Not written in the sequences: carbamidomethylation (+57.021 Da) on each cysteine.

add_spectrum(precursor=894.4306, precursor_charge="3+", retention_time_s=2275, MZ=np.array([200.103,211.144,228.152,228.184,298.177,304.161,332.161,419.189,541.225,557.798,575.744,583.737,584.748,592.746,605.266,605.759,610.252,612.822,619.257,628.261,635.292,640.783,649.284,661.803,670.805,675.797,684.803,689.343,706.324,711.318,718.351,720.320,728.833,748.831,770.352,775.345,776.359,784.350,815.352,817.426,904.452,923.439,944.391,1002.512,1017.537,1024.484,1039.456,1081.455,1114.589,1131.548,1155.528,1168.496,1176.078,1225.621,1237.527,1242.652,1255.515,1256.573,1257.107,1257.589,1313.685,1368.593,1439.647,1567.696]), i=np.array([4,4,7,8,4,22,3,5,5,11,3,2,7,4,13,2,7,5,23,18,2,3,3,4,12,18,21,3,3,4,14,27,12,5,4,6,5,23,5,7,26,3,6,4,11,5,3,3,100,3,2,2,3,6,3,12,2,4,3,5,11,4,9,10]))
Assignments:
304.16	y2 +ER
605.27	y4 +WD
718.35	y5 +L
817.43	y6 +V
904.45	y7 +S
1017.54	y8 +L
1114.59	y9 +P
557.80	y9++
1242.65	y10 +Q
1313.69	y11 +A
1257.11	y21++
332.16	b3 +APY
419.19	b4 +S
815.35	b7 +CHV
944.39	b8 +E
1081.46	b9 +H
541.23	b9++
1168.50	b10 +S
584.75	b10++
1255.52	b11 +S
628.26	b11++
1368.59	b12 +L
684.80	b12++
1439.65	b13 +A
720.32	b13++
1567.70	b14 +Q
784.35	b14++
1225.62	y10-NH3
612.82	y10-H2O++
575.74	b10-H2O++
619.26	b11-H2O++
675.80	b12-H2O++
711.32	b13-H2O++
775.35	b14-H2O++
200.10	internal AQ
211.14	internal PL
298.18	internal PLS
Proposed sequence: APYSCHVEHSSLAQPLSVLWDER (firm, 99%)
Theoretical neutral mass: 2680.2704 Da
Explained intensity: 79%
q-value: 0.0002
Protein match: Zinc-alpha-2-glycoprotein (AZGP1, A0A3Q2I8Y6)
Measured neutral mass: 2680.270 Da

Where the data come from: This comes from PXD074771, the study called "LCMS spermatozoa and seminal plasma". The sample was taken from Equus caballus. Sample conditions: material: spermatozoa (semen pellet). Protein cleavage by trypsin. Run on Q Exactive HF, fragmented with HCD.